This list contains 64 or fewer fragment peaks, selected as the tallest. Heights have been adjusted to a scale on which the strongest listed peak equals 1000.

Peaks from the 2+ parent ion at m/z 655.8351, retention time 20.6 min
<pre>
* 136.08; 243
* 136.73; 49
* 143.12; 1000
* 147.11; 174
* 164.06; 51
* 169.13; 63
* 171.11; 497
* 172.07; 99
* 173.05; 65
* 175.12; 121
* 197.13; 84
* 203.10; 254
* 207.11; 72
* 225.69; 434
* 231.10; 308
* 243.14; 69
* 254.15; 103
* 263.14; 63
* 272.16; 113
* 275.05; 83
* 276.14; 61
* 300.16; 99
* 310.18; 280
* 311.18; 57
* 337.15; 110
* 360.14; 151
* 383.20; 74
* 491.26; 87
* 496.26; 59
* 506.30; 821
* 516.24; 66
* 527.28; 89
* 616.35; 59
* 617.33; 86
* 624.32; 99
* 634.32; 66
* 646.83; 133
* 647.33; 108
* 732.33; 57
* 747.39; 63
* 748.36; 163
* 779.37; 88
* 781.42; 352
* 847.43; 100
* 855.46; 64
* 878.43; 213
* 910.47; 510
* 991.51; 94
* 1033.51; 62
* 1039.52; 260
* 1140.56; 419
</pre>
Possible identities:
1. AVTEEFQPVYK 99%
Monoisotopic mass: 1309.6554 Da
Cleavages seen: 7 of 10
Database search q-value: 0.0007
Species: Mus musculus
Order not fixed by the main ion series: A1-V2, F6-Q7, P8-V9
Peak annotations: 136.08 [imm. Y] | 143.12 [a2] | 147.11 [y1] | 169.13 [int. PV-CO] | 171.11 [b2] | 197.13 [int. PV] | 203.10 [int. TE-CO] | 231.10 [int. TE] | 254.15 [b3-H2O] | 272.16 [b3] | 276.14 [int. FQ] | 310.18 [y2] | 360.14 [int. TEE] | 383.20 [b4-H2O] | 506.30 [y4] | 617.33 [y5-NH3] | 646.83 [parent-H2O^2+] | 647.33 [parent-NH3^2+] | 781.42 [y6] | 910.47 [y7] | 1039.52 [y8] | 1140.56 [y9]

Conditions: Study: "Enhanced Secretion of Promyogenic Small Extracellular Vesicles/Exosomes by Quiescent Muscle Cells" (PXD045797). Taxon: Mus musculus. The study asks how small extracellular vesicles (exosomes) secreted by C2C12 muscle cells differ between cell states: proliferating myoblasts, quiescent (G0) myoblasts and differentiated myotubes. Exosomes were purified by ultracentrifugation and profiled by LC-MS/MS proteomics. Experimental condition: strain: C2C12A2 myoblast subclone; material: small extracellular vesicles (exosomes) from culture supernatant; extract: ultracentrifugation exosome pellet, SDS-PAGE in-gel trypsin digest. Digestion: trypsin. Peptides were fragmented with HCD and the spectra were recorded on Orbitrap Exploris 240.